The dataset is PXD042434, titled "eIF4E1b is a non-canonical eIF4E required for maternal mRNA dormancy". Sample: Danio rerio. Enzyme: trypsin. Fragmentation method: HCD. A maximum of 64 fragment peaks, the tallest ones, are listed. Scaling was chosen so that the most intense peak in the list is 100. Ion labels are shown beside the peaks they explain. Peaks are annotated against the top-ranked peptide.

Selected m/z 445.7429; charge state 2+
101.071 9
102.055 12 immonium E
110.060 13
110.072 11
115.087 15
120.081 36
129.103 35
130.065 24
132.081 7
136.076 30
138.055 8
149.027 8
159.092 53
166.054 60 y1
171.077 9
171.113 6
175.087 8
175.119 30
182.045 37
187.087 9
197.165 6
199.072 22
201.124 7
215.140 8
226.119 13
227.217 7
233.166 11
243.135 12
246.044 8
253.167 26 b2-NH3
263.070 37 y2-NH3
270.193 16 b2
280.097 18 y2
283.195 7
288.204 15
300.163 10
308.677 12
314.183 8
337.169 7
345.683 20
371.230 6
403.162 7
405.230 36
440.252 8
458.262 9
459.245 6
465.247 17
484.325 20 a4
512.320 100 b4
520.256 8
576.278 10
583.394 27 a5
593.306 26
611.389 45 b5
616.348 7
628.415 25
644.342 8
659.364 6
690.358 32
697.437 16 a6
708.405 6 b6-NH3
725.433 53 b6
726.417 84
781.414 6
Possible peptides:
* LRLEVNM(+15.99), probable
Modified residues: oxidation on M7
Calculated mass: 889.4691 Da
Mass error: +2.4 ppm
Intensity explained: 35%
Bond coverage: 4 of 6
Measured neutral mass: 889.471 Da
Cleavage: one end was not made by the enzyme